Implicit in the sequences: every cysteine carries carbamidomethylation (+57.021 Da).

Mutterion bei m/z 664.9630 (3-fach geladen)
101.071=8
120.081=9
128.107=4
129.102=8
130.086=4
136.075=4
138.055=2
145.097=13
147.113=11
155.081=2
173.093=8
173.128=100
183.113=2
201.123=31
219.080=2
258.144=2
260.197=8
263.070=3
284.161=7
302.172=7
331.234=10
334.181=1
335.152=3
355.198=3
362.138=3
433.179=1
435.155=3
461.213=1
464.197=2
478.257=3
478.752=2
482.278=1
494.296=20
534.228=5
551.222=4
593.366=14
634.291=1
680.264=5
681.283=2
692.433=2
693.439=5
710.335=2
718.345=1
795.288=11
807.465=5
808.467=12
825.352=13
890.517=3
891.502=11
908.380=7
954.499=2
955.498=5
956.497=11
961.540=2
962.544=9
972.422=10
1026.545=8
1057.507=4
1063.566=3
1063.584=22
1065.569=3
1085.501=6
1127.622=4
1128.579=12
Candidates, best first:
1. FRYQDDFLLDESECR, almost certain, 99%
Bond coverage: 9 of 14; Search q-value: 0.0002; Residues whose order the peaks leave open: F1-D5, C14-R15
Fragment matches:
101.071: Imm-Q
120.081: Imm-F
136.075: Imm-Y
335.152: y2
464.197: y3
551.222: y4
680.264: y5
710.335: b5
795.288: y6
825.352: b6
908.380: y7
972.422: b7
1057.507: a8
1085.501: b8

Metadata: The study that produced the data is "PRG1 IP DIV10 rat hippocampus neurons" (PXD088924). Species of origin: Rattus norvegicus. Sample details: material: primary hippocampal neurons, immunoprecipitate; time: 10 days in vitro. The peptides result from digestion with trypsin. Instrument used: Q Exactive HF-X. The software merged each recognised isotope cluster into one peak at charge 1.